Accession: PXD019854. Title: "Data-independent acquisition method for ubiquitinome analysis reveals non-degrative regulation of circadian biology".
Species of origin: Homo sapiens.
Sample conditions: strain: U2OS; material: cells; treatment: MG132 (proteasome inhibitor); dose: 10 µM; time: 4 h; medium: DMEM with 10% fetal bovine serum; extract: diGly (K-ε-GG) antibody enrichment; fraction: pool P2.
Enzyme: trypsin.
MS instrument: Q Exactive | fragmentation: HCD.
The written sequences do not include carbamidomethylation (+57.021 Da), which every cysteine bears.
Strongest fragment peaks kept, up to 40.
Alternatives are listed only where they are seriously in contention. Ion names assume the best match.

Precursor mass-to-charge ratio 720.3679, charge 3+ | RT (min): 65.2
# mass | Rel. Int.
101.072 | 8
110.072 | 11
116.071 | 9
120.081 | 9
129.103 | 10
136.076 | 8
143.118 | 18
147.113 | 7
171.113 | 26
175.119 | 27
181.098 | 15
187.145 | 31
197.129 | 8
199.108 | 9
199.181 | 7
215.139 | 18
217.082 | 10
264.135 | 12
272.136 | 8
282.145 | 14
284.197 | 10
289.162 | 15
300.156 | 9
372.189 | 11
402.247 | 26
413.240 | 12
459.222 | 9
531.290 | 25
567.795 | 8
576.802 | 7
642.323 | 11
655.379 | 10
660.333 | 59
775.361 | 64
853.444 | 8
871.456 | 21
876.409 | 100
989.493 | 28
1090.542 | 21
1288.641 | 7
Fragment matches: y1 +R 175.119; y2 +N 289.162; y3 +I 402.247; y4 +E 531.290; y5 +E 660.333; y6 +D 775.361; y7 +T 876.409; y8 +L 989.493; y9 +T 1090.542; y11 +PT 1288.641; b2 +LG 171.113; b3 +I 284.197; b4 +E 413.240; b5 +K[GG] 655.379; b7 +TD 871.456; y2-NH3 272.136; y5-H2O 642.323; b7-H2O 853.444; b10-H2O++ 576.802; a2 143.118; PT-H2O internal 181.098; TL-CO internal 187.145; TL-H2O internal 197.129; PT internal 199.108; TL internal 215.139; TD internal 217.082; GIE-H2O internal 282.145; GIE internal 300.156; EK[GG] internal 372.189; K[GG]TD internal 459.222
Best hit: LGIEK[GG]TDPTTLTDEEINR
Probability correct: 0.99
Other possibilities: n/a
Modifications: a diglycine remnant of ubiquitin on K5; Calculated mass: 2158.0754 Da; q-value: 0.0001; Taxon: Homo sapiens; Residues whose order the peaks leave open: L1-G2, T6-D7, P8-T9